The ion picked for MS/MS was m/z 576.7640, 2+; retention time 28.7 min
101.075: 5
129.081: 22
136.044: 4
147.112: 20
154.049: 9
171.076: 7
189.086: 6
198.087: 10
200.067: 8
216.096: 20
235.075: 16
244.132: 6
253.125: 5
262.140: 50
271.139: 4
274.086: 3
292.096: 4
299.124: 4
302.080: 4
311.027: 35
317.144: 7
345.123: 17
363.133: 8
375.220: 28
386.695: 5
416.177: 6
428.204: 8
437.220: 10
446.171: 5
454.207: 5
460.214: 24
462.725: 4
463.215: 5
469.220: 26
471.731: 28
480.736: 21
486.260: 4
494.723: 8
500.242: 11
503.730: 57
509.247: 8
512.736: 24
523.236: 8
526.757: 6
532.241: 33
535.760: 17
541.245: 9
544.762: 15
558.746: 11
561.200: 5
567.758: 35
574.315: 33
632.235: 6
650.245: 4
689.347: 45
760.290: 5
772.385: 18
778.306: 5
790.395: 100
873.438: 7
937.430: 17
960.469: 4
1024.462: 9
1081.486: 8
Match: AGSM(ox)TDAQIDK
How sure: secure
PTMs: oxidation on M4; Elemental formula: C45H77N13O20S; Calculated monoisotopic mass: 1151.5129 Da; Peptide ends: one end was not made by the enzyme; Order taken from the database: none
Ion assignments:
147.112 y1
198.087 b3-H2O
216.096 b3
235.075 internal SM(ox)
244.132 y2-H2O
262.140 y2
274.086 internal GSM(ox)-H2O
292.096 internal GSM(ox)
345.123 b4-H2O
363.133 b4
375.220 y3
386.695 y7-H2O(2+)
416.177 internal TDAQ
437.220 y8-CH4SO(2+)
446.171 b5-H2O
460.214 y8-H2O(2+)
469.220 y8(2+)
480.736 y9-CH4SO(2+)
486.260 y4-NH3
503.730 y9-H2O(2+)
509.247 y10-CH4SO(2+)
512.736 y9(2+)
532.241 y10-H2O(2+)
541.245 y10(2+)
544.762 parent-CH4SO(2+)
561.200 b6-H2O
567.758 parent-H2O(2+)
574.315 y5
632.235 b7-H2O
650.245 b7
689.347 y6
760.290 b8-H2O
772.385 y7-H2O
778.306 b8
790.395 y7
937.430 y8
960.469 y9-CH4SO
1024.462 y9
1081.486 y10

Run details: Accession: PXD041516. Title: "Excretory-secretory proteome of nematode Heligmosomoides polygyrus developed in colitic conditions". This sample is of Heligmosomoides polygyrus bakeri origin. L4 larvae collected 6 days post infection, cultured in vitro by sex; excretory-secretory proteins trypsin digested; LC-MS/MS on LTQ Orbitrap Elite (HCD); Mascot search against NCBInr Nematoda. Sample conditions: material: excretory-secretory products; time: L4 stage (6 days post infection). Digested with trypsin. Instrument: LTQ Orbitrap Elite.